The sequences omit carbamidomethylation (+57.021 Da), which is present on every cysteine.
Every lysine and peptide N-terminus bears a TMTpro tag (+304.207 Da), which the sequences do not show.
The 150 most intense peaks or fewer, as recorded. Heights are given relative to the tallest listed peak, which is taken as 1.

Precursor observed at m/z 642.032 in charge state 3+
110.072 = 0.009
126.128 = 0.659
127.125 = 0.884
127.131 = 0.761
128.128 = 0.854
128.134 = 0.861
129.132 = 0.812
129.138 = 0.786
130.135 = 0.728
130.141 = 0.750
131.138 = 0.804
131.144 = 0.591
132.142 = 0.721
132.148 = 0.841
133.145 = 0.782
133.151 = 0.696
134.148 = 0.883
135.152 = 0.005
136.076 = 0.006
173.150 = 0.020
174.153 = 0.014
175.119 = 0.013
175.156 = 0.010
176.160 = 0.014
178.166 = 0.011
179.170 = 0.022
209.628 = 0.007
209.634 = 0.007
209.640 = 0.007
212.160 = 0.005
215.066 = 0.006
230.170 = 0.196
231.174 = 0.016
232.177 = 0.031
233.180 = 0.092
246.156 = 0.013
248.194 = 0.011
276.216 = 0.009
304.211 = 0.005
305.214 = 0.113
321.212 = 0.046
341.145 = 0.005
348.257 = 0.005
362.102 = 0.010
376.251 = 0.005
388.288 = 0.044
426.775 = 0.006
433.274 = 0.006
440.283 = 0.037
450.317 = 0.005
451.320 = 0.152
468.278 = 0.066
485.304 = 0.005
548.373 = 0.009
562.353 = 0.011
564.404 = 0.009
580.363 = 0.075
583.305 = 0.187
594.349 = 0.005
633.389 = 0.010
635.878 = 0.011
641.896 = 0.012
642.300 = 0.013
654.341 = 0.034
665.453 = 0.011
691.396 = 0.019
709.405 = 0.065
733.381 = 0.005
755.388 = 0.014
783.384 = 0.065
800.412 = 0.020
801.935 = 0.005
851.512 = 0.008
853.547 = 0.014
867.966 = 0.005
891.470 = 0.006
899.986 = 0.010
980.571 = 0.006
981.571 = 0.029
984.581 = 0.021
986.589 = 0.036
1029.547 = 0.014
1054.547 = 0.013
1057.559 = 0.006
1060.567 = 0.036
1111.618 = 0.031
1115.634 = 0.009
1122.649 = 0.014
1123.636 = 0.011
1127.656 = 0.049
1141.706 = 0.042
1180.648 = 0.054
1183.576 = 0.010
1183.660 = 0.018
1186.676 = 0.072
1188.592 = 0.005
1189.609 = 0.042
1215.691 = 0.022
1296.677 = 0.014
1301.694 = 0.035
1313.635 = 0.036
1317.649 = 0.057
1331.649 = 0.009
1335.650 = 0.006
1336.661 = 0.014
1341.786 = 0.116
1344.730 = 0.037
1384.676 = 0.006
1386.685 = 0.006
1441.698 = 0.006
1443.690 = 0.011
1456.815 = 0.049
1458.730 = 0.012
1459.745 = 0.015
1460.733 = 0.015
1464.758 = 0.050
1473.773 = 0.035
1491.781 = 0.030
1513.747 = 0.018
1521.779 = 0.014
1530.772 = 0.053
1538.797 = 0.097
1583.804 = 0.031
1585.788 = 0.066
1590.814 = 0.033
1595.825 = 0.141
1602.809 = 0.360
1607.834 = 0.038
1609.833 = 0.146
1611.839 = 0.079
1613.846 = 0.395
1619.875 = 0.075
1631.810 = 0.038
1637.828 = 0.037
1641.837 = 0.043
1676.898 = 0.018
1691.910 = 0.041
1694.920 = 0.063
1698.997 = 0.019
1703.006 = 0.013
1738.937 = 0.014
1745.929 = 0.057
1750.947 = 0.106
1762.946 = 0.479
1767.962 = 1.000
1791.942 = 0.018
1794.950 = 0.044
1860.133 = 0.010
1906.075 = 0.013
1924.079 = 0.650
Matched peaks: 451.320 y1 +K, 580.363 y2 +E, 709.405 y3 +E, 1141.706 y4 +K, 635.878 y5²⁺ +E, 1341.786 y6 +A, 1456.815 y7 +D, 468.278 b1 +Y, 583.305 b2 +D, 654.341 b3 +A, 783.384 b4 +E, 1215.691 b5 +K, 1344.730 b6 +E, 1473.773 b7 +E, 562.353 y2-H2O, 691.396 y3-H2O, 440.283 a1, 755.388 a4, 1924.079 precursor, 136.076 Imm-Y, 305.214 tag ion, 126.128 reporter, 127.125 reporter, 127.131 reporter, 128.128 reporter, 128.134 reporter, 129.132 reporter, 129.138 reporter, 130.135 reporter, 130.141 reporter, 131.138 reporter, 131.144 reporter, 132.142 reporter, 132.148 reporter, 133.145 reporter, 133.151 reporter, 134.148 reporter, 135.152 reporter
Hits: {"YDAEKEEK": "secure"}
Chemical formula: C67[13C]21H141N13[15N]6O27; Monoisotopic mass: 1923.0771 Da; Intensity explained: 73%; Protein match: Vacuolar protein sorting-associated protein 13A isoform X1 (VPS13A, A0A9F2R6T9); Organism: Python bivittatus; Order taken from the database: none

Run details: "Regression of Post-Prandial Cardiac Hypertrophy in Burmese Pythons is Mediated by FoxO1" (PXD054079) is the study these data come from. Material from Python bivittatus was analysed. Conditions of this sample: material: heart ventricle tissue; mixed: pooled feeding timepoints (TMT multiplex). The protease used was trypsin. MS instrument: Q Exactive HF-X. The software merged each recognised isotope cluster into one peak at charge 1.